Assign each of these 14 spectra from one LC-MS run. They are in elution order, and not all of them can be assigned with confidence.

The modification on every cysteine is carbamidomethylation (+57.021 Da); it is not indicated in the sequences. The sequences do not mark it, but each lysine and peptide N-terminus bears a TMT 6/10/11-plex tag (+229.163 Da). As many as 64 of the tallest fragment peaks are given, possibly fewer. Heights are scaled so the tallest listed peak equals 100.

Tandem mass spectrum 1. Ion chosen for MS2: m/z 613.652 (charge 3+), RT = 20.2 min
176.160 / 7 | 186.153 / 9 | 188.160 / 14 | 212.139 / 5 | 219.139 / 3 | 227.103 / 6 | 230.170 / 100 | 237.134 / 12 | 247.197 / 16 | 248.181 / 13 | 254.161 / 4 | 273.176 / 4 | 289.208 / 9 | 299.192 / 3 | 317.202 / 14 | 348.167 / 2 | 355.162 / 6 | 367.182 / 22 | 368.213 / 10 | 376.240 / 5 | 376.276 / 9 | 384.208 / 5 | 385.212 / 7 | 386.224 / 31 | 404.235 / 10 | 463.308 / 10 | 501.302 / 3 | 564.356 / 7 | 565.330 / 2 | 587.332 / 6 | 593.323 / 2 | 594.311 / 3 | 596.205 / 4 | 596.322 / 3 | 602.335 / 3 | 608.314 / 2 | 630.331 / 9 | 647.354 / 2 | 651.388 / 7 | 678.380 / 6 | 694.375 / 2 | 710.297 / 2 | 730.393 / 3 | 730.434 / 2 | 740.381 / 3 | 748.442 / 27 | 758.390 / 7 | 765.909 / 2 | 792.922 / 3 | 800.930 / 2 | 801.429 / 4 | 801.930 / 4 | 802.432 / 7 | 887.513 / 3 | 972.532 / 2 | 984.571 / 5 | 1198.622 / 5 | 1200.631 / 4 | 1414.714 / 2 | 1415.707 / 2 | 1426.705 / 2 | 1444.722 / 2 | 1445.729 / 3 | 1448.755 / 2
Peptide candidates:
1. SS[Phospho]PEQPRPSTSK: almost certain
Modifications: phosphorylation on S2; Intensity explained: 50%; Bond coverage: 9 of 11; Source protein: Protein PML (PML, P29590); Position in protein: 504-515; Residues whose order the peaks leave open: P3-E4, P6-R7
Assignments:
376.28 y1
463.31 y2
564.36 y3
651.39 y4
748.44 y5
501.30 y7^2+
565.33 y8^2+
678.38 y10^2+
317.20 b1
710.30 b4
730.43 y5-H2O
887.51 y6-NH3
984.57 y7-NH3
386.22 b2-H3PO4
740.38 b5-H3PO4
289.21 a1
355.16 int PEQ
608.31 int PEQPR
230.17 intact tag

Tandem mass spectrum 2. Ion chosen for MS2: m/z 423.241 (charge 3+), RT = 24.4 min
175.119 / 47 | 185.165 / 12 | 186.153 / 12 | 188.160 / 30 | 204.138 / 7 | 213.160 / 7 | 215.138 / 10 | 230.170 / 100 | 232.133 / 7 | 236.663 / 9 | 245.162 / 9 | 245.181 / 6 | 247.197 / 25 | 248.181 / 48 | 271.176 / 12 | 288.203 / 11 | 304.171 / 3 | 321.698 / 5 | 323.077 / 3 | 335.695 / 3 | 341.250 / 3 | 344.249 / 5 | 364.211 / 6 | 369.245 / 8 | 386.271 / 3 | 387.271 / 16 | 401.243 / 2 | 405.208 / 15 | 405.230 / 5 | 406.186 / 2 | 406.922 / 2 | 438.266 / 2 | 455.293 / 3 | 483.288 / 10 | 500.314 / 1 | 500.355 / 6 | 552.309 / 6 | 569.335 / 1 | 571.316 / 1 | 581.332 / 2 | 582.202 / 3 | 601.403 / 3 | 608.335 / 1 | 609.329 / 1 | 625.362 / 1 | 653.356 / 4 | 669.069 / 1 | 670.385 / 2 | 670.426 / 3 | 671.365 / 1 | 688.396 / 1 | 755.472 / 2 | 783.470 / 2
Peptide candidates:
1. RNS[Phospho]TIVLR: highly likely
2. RNST[Phospho]IVLR: less likely
The doubt is over which residue is modified.
Modifications: phosphorylation on S3; Intensity explained: 45%; Bond coverage: 7 of 7; Source protein: Neuron navigator 1 (NAV1, Q8NEY1); Position in protein: 450-457; Residues whose order the peaks leave open: none
Assignments under the best match:
175.12 y1
288.20 y2
387.27 y3
500.36 y4
601.40 y5
386.27 b1
500.31 b2
271.18 y2-NH3
670.43 y6-H3PO4
483.29 b2-NH3
569.34 b3-H3PO4
670.39 b4-H3PO4
335.70 b4-H3PO4^2+
783.47 b5-H3PO4
230.17 intact tag

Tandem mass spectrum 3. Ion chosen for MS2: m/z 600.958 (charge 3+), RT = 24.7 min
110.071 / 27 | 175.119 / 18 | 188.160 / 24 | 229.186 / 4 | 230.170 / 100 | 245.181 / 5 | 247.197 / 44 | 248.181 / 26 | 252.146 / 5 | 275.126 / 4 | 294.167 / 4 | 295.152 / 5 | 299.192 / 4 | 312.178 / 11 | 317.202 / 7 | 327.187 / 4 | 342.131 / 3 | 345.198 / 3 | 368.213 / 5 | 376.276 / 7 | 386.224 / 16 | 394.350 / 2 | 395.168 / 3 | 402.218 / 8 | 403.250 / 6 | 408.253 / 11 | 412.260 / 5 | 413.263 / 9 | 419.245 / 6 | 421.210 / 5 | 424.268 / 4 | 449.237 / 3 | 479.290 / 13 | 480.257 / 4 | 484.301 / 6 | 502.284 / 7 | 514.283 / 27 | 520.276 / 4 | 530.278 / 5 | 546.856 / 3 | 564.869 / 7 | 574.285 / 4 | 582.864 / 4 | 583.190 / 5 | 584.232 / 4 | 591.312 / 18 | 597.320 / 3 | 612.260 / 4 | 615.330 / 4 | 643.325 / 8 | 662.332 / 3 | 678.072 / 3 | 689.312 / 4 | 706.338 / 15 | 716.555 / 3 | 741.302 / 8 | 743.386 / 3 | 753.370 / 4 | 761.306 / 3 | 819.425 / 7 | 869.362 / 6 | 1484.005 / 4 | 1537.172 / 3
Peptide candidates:
1. SS[Phospho]QEQLLDAAHHR: highly likely
Modifications: phosphorylation on S2; Intensity explained: 51%; Bond coverage: 11 of 12; Source protein: Bridge-like lipid transfer protein family member 1 (BLTP1, Q2LD37); Position in protein: 4612-4624; Residues whose order the peaks leave open: S2-Q3
Assignments:
175.12 y1
312.18 y2
449.24 y3
520.28 y4
591.31 y5
706.34 y6
819.43 y7
317.20 b1
612.26 b3
741.30 b4
869.36 b5
294.17 y2-H2O
295.15 y2-NH3
574.29 y5-NH3
689.31 y6-NH3
386.22 b2-H3PO4
514.28 b3-H3PO4
643.33 b4-H3PO4
395.17 int DAAH
110.07 H immonium
230.17 intact tag

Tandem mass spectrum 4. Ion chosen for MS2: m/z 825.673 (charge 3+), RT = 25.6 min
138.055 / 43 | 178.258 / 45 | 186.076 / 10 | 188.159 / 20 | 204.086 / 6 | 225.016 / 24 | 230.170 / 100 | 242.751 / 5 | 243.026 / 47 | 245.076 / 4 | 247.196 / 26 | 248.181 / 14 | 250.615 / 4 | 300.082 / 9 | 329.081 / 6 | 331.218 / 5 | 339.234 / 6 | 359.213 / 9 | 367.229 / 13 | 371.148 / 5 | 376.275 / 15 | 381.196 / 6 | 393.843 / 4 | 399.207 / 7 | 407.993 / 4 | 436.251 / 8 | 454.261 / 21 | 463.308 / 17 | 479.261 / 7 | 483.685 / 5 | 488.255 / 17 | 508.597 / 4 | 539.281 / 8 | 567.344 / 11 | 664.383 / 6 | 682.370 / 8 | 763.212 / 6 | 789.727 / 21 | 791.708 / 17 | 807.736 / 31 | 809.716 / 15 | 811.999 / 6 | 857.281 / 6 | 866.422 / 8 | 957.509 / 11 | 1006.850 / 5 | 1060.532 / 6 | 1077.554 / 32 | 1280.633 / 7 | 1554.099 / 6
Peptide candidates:
1. HSLDS[Phospho]DEEEDDDDGGSSK: highly likely
Modifications: phosphorylation on S5; Intensity explained: 30%; Bond coverage: 7 of 17; Source protein: CD2 antigen cytoplasmic tail-binding protein 2 (CD2BP2, O95400); Position in protein: 45-62; Residues whose order the peaks leave open: S5-D13, G14-S16
Assignments:
376.28 y1
463.31 y2
664.38 y5
367.23 b1
454.26 b2
567.34 b3
682.37 b4
1006.85 b16^2+
436.25 b2-H2O
866.42 b6-H3PO4
339.23 a1
230.17 intact tag

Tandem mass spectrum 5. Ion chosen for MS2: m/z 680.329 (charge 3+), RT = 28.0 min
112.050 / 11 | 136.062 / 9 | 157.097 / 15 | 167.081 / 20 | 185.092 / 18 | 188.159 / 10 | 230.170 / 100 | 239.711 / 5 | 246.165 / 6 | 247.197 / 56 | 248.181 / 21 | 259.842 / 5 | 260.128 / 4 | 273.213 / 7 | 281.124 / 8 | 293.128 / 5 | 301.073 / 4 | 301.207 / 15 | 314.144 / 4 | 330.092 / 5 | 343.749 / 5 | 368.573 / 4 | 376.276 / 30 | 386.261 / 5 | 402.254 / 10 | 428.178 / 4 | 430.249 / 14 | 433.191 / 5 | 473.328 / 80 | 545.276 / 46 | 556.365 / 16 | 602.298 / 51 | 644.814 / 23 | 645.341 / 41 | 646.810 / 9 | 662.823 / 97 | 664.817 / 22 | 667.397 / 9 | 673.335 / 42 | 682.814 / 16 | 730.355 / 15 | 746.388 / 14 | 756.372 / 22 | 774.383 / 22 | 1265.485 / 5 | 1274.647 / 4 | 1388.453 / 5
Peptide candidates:
1. AEDGATPSPSNET[Phospho]PK: highly likely
Modifications: phosphorylation on T13; Intensity explained: 54%; Bond coverage: 8 of 14; Source protein: Myristoylated alanine-rich C-kinase substrate (MARCKS, P29966); Position in protein: 138-152; Residues whose order the peaks leave open: P7-T13
Assignments:
376.28 y1
473.33 y2
301.21 b1
430.25 b2
545.28 b3
602.30 b4
673.34 b5
774.38 b6
556.37 y3-H3PO4
756.37 b6-H2O
273.21 a1
402.25 a2
645.34 a5
746.39 a6
428.18 int PSNE
230.17 intact tag

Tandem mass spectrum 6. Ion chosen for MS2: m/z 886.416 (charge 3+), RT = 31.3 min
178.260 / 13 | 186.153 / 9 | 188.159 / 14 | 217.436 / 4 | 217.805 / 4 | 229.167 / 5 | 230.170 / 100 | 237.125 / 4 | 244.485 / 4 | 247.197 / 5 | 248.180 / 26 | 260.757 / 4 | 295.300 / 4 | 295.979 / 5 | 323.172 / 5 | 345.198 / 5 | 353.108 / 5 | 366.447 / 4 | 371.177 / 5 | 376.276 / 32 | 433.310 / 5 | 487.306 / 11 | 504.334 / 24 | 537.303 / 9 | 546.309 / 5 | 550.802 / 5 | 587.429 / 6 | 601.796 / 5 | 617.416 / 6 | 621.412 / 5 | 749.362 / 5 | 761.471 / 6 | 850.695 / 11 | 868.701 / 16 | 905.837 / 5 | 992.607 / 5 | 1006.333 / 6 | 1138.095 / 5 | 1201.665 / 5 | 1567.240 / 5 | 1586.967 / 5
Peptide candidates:
1. KNSS[Phospho]TDQGS[Phospho]DEEGSLQK: less likely
2. KNS[Phospho]STDQGS[Phospho]DEEGSLQK: less likely
3. KNSST[Phospho]DQGS[Phospho]DEEGSLQK: less likely
The doubt is over which residue is modified.
Source protein: General transcription factor 3C polypeptide 1 (GTF3C1, Q12789); Position in protein: 1060-1076
Assignments under the best match:
376.28 y1
504.33 y2
617.42 y3
761.47 y5
587.43 b1
487.31 y2-NH3
537.30 b6-H3PO4^2+
1201.67 b7-H3PO4
230.17 intact tag

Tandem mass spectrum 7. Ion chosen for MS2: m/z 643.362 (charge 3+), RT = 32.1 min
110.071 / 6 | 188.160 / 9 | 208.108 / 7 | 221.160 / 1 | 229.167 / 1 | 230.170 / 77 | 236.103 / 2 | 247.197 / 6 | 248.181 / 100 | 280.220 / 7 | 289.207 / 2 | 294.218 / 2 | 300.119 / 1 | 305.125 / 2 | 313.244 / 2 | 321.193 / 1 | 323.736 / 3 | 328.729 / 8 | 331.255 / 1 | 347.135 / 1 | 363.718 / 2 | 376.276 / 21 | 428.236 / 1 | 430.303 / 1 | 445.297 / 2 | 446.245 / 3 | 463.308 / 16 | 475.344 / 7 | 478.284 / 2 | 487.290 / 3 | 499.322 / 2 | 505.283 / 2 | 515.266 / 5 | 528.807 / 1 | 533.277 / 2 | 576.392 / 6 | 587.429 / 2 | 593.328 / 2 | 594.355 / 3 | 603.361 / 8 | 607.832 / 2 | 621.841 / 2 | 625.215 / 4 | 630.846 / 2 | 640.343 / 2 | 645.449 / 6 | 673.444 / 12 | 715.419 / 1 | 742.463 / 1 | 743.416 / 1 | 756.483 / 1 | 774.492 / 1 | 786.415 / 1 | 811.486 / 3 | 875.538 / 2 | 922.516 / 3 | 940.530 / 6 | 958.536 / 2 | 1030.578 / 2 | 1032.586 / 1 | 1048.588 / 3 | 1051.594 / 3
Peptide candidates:
1. KS[Phospho]PSDTEGLVK: highly likely
Modifications: phosphorylation on S2; Intensity explained: 34%; Bond coverage: 6 of 10; Source protein: Myelin protein zero-like protein 1 (MPZL1, O95297); Position in protein: 218-228; Residues whose order the peaks leave open: S2-D5, G8-L9
Assignments:
376.28 y1
475.34 y2
645.45 y4
774.49 y5
875.54 y6
587.43 b1
294.22 b1^2+
756.48 y5-H2O
328.73 b2-H3PO4^2+
478.28 b5-H3PO4^2+
528.81 b6-H3PO4^2+
593.33 b7-H3PO4^2+
621.84 b8-H3PO4^2+
230.17 intact tag

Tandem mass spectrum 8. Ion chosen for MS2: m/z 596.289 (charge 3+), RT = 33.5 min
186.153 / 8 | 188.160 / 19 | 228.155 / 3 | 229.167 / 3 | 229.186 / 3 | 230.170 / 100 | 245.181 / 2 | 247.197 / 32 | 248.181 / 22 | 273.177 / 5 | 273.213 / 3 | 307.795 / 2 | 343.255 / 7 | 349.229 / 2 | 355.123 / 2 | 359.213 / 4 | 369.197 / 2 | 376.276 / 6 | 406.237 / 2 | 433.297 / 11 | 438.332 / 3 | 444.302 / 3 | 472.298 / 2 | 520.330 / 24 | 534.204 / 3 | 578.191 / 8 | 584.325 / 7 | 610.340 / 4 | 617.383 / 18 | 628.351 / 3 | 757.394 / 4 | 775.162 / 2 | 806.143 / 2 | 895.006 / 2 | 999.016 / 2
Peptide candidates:
1. LTS[Phospho]DEEGEPSGK: almost certain
Modifications: phosphorylation on S3; Intensity explained: 54%; Bond coverage: 6 of 11; Source protein: RNA polymerase-associated protein LEO1 (LEO1, Q8WVC0); Position in protein: 628-639; Residues whose order the peaks leave open: S3-E8
Assignments:
376.28 y1
433.30 y2
520.33 y3
617.38 y4
343.26 b1
444.30 b2
628.35 b4-H3PO4
757.39 b5-H3PO4
230.17 intact tag

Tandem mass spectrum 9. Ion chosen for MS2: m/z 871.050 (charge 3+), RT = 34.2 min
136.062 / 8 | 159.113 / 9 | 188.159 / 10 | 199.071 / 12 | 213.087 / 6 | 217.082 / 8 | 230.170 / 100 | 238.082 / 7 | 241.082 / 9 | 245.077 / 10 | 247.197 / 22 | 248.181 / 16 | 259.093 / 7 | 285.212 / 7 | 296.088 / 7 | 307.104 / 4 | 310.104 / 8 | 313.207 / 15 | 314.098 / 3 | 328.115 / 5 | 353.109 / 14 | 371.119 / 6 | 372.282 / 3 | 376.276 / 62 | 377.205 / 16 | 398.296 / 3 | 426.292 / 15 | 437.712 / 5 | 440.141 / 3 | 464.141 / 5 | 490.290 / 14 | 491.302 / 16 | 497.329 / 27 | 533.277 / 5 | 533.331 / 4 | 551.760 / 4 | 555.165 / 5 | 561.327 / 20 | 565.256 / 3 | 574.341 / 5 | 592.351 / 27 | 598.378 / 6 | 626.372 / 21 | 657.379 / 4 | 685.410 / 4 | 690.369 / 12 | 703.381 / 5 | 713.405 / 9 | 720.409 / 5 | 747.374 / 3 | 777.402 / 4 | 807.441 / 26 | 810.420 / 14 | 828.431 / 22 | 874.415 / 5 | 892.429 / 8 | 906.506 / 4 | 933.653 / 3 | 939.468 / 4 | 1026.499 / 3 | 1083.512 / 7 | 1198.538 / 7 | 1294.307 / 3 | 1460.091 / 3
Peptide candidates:
1. M[Oxidation]LAESDES[Phospho]GDEESVSQTDK: about even
2. M[Oxidation]LAESDESGDEES[Phospho]VSQTDK: about even
The doubt is over which residue is modified.
Source protein: Oxysterol-binding protein 1 (OSBP, P22059); Position in protein: 186-204
Assignments under the best match:
376.28 y1
491.30 y2
592.35 y3
720.41 y4
807.44 y5
906.51 y6
377.21 b1
490.29 b2
561.33 b3
690.37 b4
777.40 b5
892.43 b6
574.34 y3-H2O
703.38 y4-NH3
426.29 b2-CH4SO
497.33 b3-CH4SO
626.37 b4-CH4SO
713.41 b5-CH4SO
828.43 b6-CH4SO
874.42 b6-H2O
533.33 a3
230.17 intact tag

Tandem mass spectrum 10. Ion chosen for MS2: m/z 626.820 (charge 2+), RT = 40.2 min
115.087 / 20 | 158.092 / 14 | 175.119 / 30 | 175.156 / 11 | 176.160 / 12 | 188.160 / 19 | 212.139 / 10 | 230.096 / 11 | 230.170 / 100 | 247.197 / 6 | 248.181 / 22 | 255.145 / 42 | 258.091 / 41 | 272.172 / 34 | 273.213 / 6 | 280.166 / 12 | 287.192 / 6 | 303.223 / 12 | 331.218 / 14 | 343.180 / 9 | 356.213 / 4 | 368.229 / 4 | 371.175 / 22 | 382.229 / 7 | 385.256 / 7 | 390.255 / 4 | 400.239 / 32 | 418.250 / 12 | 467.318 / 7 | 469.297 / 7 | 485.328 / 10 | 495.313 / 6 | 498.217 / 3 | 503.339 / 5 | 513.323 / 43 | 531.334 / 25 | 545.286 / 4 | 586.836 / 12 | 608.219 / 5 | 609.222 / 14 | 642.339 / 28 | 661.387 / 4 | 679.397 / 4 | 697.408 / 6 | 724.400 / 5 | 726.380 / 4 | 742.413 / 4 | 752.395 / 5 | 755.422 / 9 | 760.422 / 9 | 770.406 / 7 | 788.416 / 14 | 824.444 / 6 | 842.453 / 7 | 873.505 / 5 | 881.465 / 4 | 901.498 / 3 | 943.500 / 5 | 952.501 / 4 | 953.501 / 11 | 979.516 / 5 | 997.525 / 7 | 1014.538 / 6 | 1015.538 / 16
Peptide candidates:
1. TS[Phospho]LPCIPR: highly likely
Modifications: phosphorylation on S2; Intensity explained: 49%; Bond coverage: 7 of 7; Source protein: cGMP-inhibited 3',5'-cyclic phosphodiesterase 3A (PDE3A, Q14432); Position in protein: 311-318; Residues whose order the peaks leave open: none
Assignments:
175.12 y1
272.17 y2
385.26 y3
545.29 y4
642.34 y5
755.42 y6
331.22 b1
498.22 b2
158.09 y1-NH3
255.15 y2-NH3
368.23 y3-NH3
824.44 y7-H3PO4
400.24 b2-H3PO4
513.32 b3-H3PO4
770.41 b5-H3PO4
303.22 a1
371.18 int LPC
230.17 intact tag

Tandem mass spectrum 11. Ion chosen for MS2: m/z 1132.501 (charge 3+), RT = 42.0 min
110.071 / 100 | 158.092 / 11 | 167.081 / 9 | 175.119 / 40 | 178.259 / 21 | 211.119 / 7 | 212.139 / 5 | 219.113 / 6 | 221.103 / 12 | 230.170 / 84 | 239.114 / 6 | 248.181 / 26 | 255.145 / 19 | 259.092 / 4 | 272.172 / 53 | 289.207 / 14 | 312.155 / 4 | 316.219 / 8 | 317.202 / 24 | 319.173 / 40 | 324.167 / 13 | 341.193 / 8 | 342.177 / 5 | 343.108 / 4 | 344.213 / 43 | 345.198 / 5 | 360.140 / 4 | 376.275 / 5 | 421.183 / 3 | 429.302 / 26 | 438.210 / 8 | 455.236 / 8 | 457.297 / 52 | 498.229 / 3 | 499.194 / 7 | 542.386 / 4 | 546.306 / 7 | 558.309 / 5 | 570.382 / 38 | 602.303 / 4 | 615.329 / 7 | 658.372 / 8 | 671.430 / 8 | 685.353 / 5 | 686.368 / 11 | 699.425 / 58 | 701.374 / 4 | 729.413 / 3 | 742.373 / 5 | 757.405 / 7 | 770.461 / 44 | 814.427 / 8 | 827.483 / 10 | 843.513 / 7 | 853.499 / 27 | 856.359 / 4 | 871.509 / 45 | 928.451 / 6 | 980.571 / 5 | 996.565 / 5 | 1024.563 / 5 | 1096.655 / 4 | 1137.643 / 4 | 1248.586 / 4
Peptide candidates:
1. NIIEATHM[Oxidation]YDNAAEACSTTEEVFNS[Phospho]PR: almost certain
Modifications: oxidation on M8 and phosphorylation on S25; Intensity explained: 70%; Bond coverage: 8 of 26; Source protein: Rho GTPase-activating protein 35 (ARHGAP35, Q9NRY4); Position in protein: 946-972; Residues whose order the peaks leave open: H7-S25
Assignments:
175.12 y1
272.17 y2
344.21 b1
457.30 b2
570.38 b3
699.43 b4
770.46 b5
871.51 b6
158.09 y1-NH3
255.15 y2-NH3
341.19 y3-H3PO4
455.24 y4-H3PO4
602.30 y5-H3PO4
701.37 y6-H3PO4
1248.59 y11-H3PO4
853.50 b6-H2O
316.22 a1
429.30 a2
542.39 a3
671.43 a4
843.51 a6
211.12 int TH-CO
221.10 int TH-H2O
239.11 int TH
259.09 int EE
360.14 int TEE
110.07 H immonium
230.17 intact tag

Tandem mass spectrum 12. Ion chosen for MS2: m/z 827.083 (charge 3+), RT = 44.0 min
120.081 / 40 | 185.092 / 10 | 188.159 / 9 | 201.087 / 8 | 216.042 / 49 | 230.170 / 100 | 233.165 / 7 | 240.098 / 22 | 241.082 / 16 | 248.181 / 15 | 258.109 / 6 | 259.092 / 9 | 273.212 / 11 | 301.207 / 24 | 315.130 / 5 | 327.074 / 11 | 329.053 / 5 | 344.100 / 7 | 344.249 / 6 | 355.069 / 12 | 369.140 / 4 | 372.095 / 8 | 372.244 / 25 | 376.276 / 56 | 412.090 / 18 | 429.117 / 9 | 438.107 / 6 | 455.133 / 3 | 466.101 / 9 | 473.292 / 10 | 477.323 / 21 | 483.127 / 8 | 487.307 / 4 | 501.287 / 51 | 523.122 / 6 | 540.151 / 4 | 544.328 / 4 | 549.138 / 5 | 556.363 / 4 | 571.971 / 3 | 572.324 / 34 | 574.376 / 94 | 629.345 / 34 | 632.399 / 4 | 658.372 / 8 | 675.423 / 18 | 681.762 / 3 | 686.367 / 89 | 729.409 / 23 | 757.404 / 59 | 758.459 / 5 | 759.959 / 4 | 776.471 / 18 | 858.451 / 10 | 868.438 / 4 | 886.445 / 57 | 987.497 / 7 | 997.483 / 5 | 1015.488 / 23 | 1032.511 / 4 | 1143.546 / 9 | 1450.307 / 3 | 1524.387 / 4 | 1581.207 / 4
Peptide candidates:
1. AAEAGGAEEQY[Phospho]GFLTTPTK: more likely than not
2. AAEAGGAEEQYGFLT[Phospho]TPTK: less likely
The doubt is over which residue is modified.
Source protein: Microtubule-associated protein 1B (MAP1B, P46821); Position in protein: 1052-1070
Assignments under the best match:
376.28 y1
477.32 y2
574.38 y3
675.42 y4
776.47 y5
301.21 b1
372.24 b2
501.29 b3
572.32 b4
629.35 b5
686.37 b6
757.40 b7
886.45 b8
1015.49 b9
1143.55 b10
556.36 y3-H2O
758.46 y5-H2O
868.44 b8-H2O
997.48 b9-H2O
273.21 a1
344.25 a2
473.29 a3
544.33 a4
658.37 a6
729.41 a7
858.45 a8
987.50 a9
201.09 int AE
240.10 int EQ-H2O
241.08 int EE-H2O
258.11 int EQ
259.09 int EE
315.13 int EAGG
344.10 int QY[Phospho]-CO
372.10 int QY[Phospho]
429.12 int QY[Phospho]G
120.08 F immonium
216.04 Y(ph) immonium
230.17 intact tag

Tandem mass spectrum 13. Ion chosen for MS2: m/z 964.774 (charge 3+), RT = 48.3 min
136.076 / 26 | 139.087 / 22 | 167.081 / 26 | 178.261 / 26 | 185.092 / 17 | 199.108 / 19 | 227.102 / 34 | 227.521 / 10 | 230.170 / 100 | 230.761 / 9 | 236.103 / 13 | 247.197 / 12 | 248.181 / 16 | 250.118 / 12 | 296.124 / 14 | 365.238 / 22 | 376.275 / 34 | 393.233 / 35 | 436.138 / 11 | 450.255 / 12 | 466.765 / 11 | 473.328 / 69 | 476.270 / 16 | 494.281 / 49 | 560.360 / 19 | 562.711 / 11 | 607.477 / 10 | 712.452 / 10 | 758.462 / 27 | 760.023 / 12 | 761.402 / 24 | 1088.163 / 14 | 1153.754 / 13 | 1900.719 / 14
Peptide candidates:
1. YTPTS[Phospho]PSYS[Phospho]PSSPEYTPTSPK: less likely
2. YTPTS[Phospho]PSYSPSSPEYT[Phospho]PTSPK: less likely
3. YTPTS[Phospho]PSYSPSS[Phospho]PEYTPTSPK: less likely
The doubt is over which residue is modified.
Assignments under the best match:
376.28 y1
473.33 y2
560.36 y3
758.46 y5
393.23 b1
494.28 b2
476.27 b2-H2O
761.40 b5-H3PO4
365.24 a1
167.08 int PS-H2O
185.09 int PS
199.11 int TP
227.10 int PE
136.08 Y immonium
230.17 intact tag

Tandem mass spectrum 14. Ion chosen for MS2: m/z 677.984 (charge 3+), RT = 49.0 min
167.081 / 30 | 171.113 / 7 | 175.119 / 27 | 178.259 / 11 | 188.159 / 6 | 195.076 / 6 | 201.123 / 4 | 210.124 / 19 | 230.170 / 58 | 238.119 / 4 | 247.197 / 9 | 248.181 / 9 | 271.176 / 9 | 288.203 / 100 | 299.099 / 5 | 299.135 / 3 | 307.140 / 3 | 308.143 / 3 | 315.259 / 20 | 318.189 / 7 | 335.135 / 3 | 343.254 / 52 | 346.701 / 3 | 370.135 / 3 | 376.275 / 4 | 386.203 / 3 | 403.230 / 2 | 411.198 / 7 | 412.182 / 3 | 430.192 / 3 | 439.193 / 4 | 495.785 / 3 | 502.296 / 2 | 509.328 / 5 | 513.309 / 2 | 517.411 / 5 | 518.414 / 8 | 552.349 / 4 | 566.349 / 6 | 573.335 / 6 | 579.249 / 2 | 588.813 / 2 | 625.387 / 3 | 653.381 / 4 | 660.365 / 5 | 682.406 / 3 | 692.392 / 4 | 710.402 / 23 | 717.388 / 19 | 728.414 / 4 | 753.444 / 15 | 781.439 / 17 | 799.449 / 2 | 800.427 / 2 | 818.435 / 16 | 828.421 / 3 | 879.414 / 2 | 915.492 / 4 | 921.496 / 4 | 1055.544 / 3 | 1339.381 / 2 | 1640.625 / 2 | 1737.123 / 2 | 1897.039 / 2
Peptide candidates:
1. LPS[Phospho]GSGAAS[Phospho]PTGSAVDIR: more likely than not
2. LPSGS[Phospho]GAAS[Phospho]PTGSAVDIR: less likely
The doubt is over which residue is modified.
Source protein: Neuroblast differentiation-associated protein AHNAK (AHNAK, Q09666); Position in protein: 208-225
Assignments under the best match:
175.12 y1
288.20 y2
403.23 y3
502.30 y4
573.34 y5
660.37 y6
717.39 y7
818.44 y8
915.49 y9
343.25 b1
879.41 b7
271.18 y2-NH3
386.20 y3-NH3
800.43 y8-H2O
1055.54 y11-H3PO4
509.33 b3-H3PO4
566.35 b4-H3PO4
653.38 b5-H3PO4
710.40 b6-H3PO4
781.44 b7-H3PO4
315.26 a1
171.11 int AV
230.17 intact tag

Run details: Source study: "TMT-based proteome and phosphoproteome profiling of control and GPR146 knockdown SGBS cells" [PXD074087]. Sample species: Homo sapiens. Urea lysis, TCEP/chloroacetamide, Lys-C/trypsin digestion, HLB desalting; TiO2 phosphopeptide enrichment; TMT6plex labelling, pooling, high-pH RP fractionation; nLC1000 with 50 cm EasySpray C18, 70 min gradient, Orbitrap Fusion Lumos DDA positive mode, HCD. Conditions of this sample: strain: SGBS; material: preadipocyte cells; extract: TiO2-enriched phosphopeptides; multiplexed conditions: control and GPR146 knockdown, 3 replicates each. Peptides were produced with trypsin as the protease. Instrument = Orbitrap Fusion Lumos; fragmentation = HCD.